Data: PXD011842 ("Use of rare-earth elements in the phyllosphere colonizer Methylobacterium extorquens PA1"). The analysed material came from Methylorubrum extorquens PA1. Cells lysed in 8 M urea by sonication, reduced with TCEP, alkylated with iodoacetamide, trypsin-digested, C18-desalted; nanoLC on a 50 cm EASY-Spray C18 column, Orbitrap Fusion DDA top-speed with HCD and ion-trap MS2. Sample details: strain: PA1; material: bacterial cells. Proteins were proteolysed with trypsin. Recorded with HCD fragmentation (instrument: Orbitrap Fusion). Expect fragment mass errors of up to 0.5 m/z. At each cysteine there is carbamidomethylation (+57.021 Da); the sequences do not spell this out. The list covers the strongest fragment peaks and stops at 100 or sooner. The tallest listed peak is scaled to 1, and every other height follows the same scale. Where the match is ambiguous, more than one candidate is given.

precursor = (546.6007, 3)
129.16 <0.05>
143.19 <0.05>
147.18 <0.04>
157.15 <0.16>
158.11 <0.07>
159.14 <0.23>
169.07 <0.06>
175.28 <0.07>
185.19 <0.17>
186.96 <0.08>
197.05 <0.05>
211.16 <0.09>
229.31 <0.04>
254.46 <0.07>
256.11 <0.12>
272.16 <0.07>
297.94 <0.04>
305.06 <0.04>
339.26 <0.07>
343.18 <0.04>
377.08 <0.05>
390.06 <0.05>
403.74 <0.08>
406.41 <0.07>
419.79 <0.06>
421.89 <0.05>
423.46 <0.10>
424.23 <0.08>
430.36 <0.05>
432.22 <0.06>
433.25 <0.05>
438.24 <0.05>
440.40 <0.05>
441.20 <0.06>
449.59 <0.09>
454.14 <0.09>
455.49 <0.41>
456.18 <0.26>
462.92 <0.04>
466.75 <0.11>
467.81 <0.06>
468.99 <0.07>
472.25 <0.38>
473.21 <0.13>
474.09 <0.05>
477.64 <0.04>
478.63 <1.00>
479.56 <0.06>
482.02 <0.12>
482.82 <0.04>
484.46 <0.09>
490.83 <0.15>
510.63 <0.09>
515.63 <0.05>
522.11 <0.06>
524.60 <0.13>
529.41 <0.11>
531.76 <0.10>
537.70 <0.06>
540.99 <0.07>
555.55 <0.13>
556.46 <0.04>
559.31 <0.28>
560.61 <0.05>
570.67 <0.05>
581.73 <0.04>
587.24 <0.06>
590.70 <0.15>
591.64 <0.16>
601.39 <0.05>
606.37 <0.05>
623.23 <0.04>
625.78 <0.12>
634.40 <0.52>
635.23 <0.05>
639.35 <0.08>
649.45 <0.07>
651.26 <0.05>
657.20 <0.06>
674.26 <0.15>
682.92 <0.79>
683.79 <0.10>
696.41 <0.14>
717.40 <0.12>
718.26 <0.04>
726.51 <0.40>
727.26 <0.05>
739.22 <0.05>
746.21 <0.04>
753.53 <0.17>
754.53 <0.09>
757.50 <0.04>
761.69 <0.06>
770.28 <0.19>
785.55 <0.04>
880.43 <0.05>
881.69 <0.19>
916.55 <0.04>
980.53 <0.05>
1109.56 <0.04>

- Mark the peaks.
  y1-H2O at 157.15; a2 at 159.14; y1 at 175.28; b3-H2O at 256.11; y12+++ at 423.46; y4 at 472.25; y4 iso1 at 473.21; y9-H2O++ at 482.02; y9++ at 490.83; b6 at 529.41; y10++ at 555.55; y5 at 559.31; y11++ at 590.70; y12++ at 634.40; y13++ at 682.92; y6 at 696.41; y14-H2O++ at 717.40; y14++ at 726.51; y7 at 753.53; y7 iso1 at 754.53; b8 at 757.50; y15++ at 770.28; y9 at 980.53; y10 at 1109.56

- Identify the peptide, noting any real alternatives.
  VSSPSAEVQGHSPAER - 99%

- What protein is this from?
  DUF971 domain-containing protein (KEC54_14940, A0AAX3WR47), residues 37 to 52; it is shared, with other genes numbering 1.

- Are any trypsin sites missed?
  There are none.

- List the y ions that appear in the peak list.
  y1, y4, y5, y6, y7, y9, y10, y11, y12, y13, y14 and y15.

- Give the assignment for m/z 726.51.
  m/z 726.51 is due to y14++, that is, the last 14 residues (SPSAEVQGHSPAER), charge 2+.